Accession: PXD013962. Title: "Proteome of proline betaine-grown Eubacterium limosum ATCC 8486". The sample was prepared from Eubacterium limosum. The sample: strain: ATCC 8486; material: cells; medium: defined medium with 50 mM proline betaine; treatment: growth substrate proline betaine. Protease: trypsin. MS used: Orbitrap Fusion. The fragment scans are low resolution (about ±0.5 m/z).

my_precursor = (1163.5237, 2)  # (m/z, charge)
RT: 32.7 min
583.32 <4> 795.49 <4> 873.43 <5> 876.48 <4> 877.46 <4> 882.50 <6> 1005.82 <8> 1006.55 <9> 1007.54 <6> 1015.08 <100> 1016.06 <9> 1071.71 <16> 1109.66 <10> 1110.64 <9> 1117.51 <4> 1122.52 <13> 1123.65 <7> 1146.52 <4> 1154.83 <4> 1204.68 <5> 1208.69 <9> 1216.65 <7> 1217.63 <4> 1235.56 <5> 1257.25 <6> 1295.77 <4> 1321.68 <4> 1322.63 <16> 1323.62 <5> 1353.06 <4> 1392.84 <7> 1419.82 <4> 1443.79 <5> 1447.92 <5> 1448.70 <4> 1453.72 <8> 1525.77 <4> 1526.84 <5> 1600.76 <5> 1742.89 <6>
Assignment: ALIPDESFMSIDNSDTENAEK
Certainty: 90%
Close rivals: none
Formula: C97H152N24O40S; Theoretical neutral mass: 2325.0318 Da; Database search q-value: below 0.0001; Order not fixed by the main ion series: A1-L2, P4-S7, N13-K21
Fragment assignments:
ion	m/z
b8	873.43
y8-NH3	876.48
y9	1007.54
y18++	1015.08
y19++	1071.71
y10	1122.52
y10 13C	1123.65
prec-H2O++	1154.83
b11	1204.68
y11	1235.56
y12	1322.63
y12 13C	1323.62
y13	1453.72
y14	1600.76